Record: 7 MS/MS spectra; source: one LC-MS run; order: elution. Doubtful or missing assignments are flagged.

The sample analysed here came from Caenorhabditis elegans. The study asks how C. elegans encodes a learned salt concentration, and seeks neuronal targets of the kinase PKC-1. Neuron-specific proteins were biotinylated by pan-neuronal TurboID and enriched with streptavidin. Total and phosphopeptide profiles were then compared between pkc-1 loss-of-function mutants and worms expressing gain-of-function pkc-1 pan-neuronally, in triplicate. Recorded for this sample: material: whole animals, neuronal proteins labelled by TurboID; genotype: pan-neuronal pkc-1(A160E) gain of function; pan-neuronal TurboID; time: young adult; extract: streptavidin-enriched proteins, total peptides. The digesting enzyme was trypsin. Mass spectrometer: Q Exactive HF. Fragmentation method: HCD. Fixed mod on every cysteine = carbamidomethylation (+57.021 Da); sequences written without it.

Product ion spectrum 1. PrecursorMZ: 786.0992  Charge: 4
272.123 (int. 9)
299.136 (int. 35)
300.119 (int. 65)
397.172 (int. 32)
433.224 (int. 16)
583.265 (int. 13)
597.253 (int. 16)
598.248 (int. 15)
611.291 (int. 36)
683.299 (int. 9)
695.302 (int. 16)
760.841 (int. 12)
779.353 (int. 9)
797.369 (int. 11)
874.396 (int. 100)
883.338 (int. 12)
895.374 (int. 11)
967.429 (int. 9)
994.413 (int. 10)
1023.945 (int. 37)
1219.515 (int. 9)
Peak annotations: -
Putative IDs: none found

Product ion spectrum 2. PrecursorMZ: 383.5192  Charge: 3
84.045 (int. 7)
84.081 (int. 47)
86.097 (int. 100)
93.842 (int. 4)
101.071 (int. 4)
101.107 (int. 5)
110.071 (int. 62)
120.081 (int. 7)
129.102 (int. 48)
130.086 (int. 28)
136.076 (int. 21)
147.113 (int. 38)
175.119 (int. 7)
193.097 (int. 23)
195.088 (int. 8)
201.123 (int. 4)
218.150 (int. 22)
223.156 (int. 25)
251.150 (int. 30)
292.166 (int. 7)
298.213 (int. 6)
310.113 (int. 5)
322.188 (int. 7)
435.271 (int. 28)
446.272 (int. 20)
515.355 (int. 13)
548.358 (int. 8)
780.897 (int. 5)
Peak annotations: -
Putative IDs: no reliable match

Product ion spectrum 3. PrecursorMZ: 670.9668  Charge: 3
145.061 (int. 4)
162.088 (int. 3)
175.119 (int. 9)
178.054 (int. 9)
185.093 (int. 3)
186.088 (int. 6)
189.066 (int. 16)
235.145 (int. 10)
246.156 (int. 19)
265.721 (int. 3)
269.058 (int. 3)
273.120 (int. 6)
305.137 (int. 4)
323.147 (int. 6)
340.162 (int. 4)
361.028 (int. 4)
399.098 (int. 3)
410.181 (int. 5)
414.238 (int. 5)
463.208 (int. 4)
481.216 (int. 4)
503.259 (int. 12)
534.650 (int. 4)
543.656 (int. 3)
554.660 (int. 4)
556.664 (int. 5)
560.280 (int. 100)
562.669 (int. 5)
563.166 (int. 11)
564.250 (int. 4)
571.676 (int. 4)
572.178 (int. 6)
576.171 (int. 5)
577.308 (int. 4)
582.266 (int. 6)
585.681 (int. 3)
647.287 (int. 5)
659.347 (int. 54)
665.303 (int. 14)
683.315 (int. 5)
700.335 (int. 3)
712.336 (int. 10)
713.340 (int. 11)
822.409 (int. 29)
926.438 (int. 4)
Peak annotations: -
Putative IDs: unassigned

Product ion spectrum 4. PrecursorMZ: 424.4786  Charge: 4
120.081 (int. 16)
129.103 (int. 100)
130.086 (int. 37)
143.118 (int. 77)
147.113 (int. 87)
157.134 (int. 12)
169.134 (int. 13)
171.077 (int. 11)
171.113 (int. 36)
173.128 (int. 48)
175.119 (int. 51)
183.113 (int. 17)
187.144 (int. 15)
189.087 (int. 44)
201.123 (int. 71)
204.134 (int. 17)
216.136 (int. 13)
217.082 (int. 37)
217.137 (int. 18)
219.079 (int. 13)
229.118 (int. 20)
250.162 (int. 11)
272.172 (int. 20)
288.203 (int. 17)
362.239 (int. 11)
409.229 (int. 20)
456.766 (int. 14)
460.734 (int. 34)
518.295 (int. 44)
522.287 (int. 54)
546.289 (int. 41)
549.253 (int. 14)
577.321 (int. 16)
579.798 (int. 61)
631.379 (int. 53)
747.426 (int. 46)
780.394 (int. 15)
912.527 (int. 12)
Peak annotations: 175.119 (y1 +R); 272.172 (y2 +P); 409.229 (y3 +H); 546.289 (y4 +H); 780.394 (y6 +PH); 171.113 (b2 +AV); 460.734 (y8-H2O++); 143.118 (a2)
Putative IDs:
1. AVLMQTLGTPHHHPR	0.90

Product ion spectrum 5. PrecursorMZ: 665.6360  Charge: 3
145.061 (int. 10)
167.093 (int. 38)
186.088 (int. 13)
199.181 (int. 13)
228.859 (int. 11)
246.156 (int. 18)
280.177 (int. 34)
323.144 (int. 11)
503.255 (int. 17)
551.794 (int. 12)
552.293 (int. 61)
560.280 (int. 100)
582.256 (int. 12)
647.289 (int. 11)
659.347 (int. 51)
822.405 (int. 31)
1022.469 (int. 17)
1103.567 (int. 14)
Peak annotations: -
Putative IDs: no confident match

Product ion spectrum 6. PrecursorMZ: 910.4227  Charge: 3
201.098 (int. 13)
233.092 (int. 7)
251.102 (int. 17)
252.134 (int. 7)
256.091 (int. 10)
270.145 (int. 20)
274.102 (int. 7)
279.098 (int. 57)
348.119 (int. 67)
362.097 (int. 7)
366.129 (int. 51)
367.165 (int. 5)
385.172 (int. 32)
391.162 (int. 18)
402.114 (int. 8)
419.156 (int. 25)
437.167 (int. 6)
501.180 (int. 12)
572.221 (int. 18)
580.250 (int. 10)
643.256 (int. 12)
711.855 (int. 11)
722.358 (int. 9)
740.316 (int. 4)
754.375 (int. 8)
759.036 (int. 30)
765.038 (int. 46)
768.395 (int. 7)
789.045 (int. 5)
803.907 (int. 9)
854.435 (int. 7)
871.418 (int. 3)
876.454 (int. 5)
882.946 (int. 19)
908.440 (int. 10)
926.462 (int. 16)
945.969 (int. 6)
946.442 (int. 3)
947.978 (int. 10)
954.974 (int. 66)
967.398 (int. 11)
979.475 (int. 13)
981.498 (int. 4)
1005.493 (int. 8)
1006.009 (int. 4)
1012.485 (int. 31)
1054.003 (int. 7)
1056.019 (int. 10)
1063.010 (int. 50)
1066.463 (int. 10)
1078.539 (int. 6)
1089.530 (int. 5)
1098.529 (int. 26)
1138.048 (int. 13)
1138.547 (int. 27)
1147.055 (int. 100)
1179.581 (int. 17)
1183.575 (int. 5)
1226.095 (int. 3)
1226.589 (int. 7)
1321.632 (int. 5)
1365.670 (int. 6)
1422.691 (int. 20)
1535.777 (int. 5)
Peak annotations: -
Putative IDs: unassigned

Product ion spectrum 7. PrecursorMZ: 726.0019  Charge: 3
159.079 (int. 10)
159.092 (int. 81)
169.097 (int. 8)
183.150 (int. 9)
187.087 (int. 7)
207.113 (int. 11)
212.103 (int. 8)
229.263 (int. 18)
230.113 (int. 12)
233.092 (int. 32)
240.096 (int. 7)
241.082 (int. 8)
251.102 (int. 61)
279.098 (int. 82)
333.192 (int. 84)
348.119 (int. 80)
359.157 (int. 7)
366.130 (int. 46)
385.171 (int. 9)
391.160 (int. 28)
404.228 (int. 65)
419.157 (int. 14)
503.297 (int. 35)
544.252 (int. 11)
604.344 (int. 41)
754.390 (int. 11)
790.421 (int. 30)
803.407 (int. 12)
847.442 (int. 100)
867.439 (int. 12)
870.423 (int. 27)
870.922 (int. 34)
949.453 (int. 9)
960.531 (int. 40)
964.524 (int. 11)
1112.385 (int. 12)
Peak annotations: -
Putative IDs: not identified